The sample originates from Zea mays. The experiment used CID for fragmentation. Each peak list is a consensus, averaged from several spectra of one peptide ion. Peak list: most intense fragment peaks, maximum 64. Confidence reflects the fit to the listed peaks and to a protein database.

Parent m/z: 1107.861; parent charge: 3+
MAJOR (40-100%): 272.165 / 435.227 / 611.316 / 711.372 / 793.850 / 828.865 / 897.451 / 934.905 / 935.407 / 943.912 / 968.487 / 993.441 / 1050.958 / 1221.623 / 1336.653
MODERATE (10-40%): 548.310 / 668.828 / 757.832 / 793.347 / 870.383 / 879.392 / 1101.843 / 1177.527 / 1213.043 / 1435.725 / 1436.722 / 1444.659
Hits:
- IEQAHVEQWMDFAATEVDPGVAWYLYPR: 90%
Mods: none | Explained intensity: 98% | Bond coverage: 13 of 27
Assigned peaks: y2 272.165, y3 435.227, y4 548.310, y5 711.372, y6 897.451, y7 968.487, y10 1221.623, y10^2 611.316, y11 1336.653, y11^2 668.828, y12 1435.725, b12^2 757.832, b13^2 793.347, b14^2 828.865, b15^2 879.392, b16^2 943.912, b17^2 993.441, b18^2 1050.958, b21^2 1177.527, b22^2 1213.043, b15-H2O^2 870.383, b16-H2O^2 934.905, b16-NH3^2 935.407, p-H2O^3 1101.843, b13^2+i 793.850, y12+i 1436.722